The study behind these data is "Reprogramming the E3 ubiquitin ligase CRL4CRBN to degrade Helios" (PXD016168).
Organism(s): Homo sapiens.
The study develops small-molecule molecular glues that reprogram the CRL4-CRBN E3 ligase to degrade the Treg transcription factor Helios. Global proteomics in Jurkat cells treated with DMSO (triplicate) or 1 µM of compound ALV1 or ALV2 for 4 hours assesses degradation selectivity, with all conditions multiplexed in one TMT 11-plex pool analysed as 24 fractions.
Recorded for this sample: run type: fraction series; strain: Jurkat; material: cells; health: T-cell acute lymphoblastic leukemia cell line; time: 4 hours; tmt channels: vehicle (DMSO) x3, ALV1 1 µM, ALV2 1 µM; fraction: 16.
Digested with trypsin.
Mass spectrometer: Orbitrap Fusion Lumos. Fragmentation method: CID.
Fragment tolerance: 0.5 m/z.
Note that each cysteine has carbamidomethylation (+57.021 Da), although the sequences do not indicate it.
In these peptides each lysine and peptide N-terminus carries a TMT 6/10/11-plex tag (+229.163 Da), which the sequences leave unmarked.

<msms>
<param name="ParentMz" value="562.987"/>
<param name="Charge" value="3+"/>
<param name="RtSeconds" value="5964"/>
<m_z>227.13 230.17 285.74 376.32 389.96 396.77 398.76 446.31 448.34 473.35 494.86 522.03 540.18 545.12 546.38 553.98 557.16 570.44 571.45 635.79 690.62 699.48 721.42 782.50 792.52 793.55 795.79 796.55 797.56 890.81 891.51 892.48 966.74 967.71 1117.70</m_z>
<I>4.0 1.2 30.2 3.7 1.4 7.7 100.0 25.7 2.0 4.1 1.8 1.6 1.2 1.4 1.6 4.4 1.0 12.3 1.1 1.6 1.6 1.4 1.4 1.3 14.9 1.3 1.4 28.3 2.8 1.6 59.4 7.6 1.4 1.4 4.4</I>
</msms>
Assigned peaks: 376.32 -> y1 +K, 473.35 -> y2 +P, 570.44 -> y3 +P, 285.74 -> y3++, 796.55 -> y5 +PE, 398.76 -> y5++, 721.42 -> b5, 792.52 -> b6 +A, 396.77 -> b6++, 891.51 -> b7 +V, 446.31 -> b7++, 1117.70 -> b9 +PE, 571.45 -> y3 isotope, 793.55 -> b6 isotope, 797.56 -> y5 isotope, 892.48 -> b7 isotope
Suggested sequence: TADGFAVPEPPK
Reliability: very strong, 99%
Other candidates: none in contention
Modifications: only the fixed ones | Monoisotopic mass: 1685.9394 Da | Explained intensity: 90% | Bond coverage: 6 of 11 | Protein: ATP-dependent RNA helicase DDX42 (DDX42, Q86XP3) | Organism: Homo sapiens | Observed mass: 1685.939 Da | Order not shown by the fragments: T1-F5, P8-E9